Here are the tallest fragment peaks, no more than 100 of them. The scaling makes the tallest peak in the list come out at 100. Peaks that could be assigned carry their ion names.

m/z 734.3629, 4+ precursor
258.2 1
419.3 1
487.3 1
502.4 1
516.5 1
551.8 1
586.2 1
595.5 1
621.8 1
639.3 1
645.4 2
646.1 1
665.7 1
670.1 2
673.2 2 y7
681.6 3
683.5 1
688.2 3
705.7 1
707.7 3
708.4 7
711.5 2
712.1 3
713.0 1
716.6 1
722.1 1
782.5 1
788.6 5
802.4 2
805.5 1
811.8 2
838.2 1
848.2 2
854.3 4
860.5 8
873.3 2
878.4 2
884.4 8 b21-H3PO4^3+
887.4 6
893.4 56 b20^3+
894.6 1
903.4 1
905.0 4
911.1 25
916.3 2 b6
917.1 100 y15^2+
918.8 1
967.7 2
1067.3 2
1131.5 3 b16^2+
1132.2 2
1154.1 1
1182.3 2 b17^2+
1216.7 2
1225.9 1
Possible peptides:
- (tmtpro)-NPLGDDDAS(ph)ATASK(tmtpro)TETSQVAPA (60%)
- (tmtpro)-NPLGDDDASATAS(ph)K(tmtpro)TETSQVAPA (20%)
- (tmtpro)-NPLGDDDASAT(ph)ASK(tmtpro)TETSQVAPA (10%)

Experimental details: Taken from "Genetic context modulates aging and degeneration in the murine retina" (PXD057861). Organism: Mus musculus. Conditions of this sample: material: retina; mixed conditions: nine mouse strains at 4, 12 and 18 months, both sexes, plus pooled carrier channel. Digestion was done with trypsin. Measured on Orbitrap Eclipse (CID). Fragment tolerance: 0.5 m/z.